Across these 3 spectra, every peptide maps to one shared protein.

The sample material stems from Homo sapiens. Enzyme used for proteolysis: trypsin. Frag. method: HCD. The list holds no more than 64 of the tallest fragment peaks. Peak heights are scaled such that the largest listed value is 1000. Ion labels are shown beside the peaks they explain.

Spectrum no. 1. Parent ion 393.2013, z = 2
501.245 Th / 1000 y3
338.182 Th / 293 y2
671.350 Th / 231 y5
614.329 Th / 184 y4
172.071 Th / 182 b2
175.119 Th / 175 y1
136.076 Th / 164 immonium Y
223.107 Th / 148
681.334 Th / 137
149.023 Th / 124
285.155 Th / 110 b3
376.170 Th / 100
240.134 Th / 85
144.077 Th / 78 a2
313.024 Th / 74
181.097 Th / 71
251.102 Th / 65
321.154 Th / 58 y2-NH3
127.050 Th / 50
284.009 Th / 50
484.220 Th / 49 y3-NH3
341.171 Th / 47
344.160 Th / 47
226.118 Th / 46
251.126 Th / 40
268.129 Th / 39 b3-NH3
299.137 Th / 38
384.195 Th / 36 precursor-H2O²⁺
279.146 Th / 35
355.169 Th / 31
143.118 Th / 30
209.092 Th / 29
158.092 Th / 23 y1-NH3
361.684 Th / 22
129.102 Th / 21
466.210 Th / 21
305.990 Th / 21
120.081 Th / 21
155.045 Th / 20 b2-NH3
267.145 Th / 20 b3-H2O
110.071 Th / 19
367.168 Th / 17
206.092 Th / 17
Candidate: NGLYYR
Probability: 0.99

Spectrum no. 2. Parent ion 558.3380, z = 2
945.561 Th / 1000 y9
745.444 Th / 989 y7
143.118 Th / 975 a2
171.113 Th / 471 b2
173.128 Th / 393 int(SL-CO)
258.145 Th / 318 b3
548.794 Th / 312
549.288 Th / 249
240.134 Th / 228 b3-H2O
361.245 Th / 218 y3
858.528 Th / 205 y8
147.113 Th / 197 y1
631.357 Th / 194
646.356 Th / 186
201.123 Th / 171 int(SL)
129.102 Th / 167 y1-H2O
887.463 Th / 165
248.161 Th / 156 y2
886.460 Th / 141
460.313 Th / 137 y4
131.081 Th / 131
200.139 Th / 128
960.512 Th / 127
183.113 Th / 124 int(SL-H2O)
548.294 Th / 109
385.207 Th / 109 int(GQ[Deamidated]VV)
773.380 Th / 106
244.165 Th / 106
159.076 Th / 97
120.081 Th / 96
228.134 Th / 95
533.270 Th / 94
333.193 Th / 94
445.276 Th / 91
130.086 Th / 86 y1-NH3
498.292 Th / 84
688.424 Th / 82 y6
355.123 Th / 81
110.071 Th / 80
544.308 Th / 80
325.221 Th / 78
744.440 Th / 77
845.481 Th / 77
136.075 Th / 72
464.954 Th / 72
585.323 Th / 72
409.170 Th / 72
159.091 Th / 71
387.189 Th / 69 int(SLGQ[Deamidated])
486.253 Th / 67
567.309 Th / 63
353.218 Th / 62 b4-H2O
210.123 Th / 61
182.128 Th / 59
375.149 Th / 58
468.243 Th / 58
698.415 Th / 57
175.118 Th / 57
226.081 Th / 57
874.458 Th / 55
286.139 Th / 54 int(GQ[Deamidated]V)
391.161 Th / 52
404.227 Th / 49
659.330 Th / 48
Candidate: AVSLGQ[Deamidated]VVITK
Probability: 0.99

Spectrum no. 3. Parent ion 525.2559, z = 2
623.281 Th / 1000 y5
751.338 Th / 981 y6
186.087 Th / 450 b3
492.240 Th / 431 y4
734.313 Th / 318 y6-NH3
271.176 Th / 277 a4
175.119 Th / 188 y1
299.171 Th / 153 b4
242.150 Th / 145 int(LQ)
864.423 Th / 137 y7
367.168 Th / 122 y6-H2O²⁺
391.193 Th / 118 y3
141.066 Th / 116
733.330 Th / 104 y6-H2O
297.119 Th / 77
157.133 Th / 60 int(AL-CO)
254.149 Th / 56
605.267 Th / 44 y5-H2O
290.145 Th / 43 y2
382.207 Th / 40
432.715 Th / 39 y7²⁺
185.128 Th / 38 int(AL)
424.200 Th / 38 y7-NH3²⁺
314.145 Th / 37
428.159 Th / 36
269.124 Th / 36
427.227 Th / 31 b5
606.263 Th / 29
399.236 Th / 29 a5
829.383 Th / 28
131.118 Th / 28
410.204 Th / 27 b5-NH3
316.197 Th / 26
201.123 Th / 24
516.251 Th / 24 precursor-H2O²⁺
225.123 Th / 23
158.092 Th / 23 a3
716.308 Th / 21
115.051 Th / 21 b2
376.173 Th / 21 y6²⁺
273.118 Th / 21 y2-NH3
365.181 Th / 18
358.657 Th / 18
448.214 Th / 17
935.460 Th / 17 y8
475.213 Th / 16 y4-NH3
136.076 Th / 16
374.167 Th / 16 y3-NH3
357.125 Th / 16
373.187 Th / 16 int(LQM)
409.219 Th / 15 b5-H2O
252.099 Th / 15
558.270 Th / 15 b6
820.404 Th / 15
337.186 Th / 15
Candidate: GGALQMTTDR
Probability: 0.99

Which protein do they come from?
Lysine-specific demethylase 4B (KDM4B, O94953).

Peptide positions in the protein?
GGALQMTTDR (804-813), AVSLGQVVITK (918-928), NGLYYR (931-936).

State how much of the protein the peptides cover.
The peptides cover 27 of the 1096 residues, i.e. 2%.